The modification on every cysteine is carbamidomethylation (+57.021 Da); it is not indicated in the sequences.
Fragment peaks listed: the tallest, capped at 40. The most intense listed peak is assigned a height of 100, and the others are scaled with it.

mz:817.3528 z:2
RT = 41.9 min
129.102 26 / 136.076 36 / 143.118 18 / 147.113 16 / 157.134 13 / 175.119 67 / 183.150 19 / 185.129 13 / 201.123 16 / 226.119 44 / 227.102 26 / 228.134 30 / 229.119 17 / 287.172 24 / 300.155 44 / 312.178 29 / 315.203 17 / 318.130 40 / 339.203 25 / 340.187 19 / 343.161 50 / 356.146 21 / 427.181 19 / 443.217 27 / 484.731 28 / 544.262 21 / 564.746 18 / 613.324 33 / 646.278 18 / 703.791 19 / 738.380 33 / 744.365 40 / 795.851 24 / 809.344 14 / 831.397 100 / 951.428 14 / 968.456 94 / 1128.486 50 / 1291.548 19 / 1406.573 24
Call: [+43.0058]-ALDYCHSMGIMHR, almost certain, 99%
Mods: carbamylation on the N-terminus; Chemical formula: C67H104N22O20S3; Theoretical neutral mass: 1632.6959 Da; Bonds covered: 10 of 12; Observed mass: 1632.691 Da; Order not shown by the fragments: A1-L2, G9-I10
Ions assigned:
* 175.119 = y1
* 312.178 = y2
* 443.217 = y3
* 613.324 = y5
* 744.365 = y6
* 831.397 = y7
* 968.456 = y8
* 484.731 = y8^2
* 1128.486 = y9
* 564.746 = y9^2
* 1291.548 = y10
* 646.278 = y10^2
* 1406.573 = y11
* 703.791 = y11^2
* 228.134 = b2
* 343.161 = b3
* 951.428 = y8-17
* 201.123 = int LD-28
* 229.119 = int LD
* 136.076 = imm. Y

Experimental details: Sample species: Homo sapiens. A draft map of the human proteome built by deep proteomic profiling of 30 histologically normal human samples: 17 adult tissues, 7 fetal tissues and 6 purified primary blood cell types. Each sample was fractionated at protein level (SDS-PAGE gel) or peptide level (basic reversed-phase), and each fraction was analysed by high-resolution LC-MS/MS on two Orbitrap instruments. Conditions of this sample: clinical group: histologically normal; time: adult; material: monocytes; extract: basic reversed-phase peptide fractionation; method: basic reversed-phase fractionation, LTQ Orbitrap Elite; fraction: 14. Digest: trypsin. The spectra were recorded with HCD fragmentation.